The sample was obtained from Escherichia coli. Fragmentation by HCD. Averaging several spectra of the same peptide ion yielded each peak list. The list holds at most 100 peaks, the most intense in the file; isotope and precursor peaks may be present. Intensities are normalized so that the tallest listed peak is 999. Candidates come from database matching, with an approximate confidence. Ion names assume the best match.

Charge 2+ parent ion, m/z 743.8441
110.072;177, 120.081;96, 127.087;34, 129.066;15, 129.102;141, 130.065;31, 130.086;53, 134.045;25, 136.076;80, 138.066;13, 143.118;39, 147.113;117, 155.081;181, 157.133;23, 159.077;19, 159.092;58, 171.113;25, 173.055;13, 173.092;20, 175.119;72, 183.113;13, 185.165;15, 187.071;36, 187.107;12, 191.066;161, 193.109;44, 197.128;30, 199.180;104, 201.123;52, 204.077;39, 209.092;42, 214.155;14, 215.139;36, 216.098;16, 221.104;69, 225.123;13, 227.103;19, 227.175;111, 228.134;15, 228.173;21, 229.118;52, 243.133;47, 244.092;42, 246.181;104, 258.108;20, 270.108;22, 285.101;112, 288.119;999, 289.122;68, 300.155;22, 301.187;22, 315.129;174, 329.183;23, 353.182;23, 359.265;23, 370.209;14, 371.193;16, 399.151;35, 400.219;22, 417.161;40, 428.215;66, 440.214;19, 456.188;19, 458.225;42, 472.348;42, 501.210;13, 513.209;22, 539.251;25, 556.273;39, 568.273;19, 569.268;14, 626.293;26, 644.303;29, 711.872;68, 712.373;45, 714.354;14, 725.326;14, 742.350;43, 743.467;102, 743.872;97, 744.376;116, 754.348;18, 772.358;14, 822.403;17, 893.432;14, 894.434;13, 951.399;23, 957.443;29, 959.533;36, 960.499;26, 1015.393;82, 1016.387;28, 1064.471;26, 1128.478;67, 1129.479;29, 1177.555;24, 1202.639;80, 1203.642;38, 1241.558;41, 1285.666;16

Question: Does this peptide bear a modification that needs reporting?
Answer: Negative.

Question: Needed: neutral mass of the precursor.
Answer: That works out to 1485.674 Da: (m/z − 1.00728) × 2.

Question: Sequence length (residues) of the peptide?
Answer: Its length is 14 residues.

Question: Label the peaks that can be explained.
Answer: y3 at 288.119; b3 at 315.129; y2 at 191.066; y3 iso1 at 289.122; b4 at 428.215; imm(W) at 159.092; y4 at 417.161; b5 at 556.273; b2 at 187.071; y4-H2O at 399.151; b9 at 957.443; b5-NH3 at 539.251; y1 at 134.045; SAGI internal at 329.183; a4 at 400.219; y3-H2O at 270.108; GIE internal at 300.155; a2 at 159.077; SAG internal at 216.098; AGIE internal at 371.193; b6-NH3 at 725.326; QIQ internal at 370.209; y2-H2O at 173.055

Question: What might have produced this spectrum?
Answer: {"ADQIQWSAGIEPGD": "near certain"}

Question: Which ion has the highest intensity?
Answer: The ion at m/z 288.119 is y3, corresponding to the last 3 residues (PGD), charge 1+.

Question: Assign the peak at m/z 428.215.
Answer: The ion at m/z 428.215 is b4, corresponding to the first 4 residues (ADQI), charge 1+.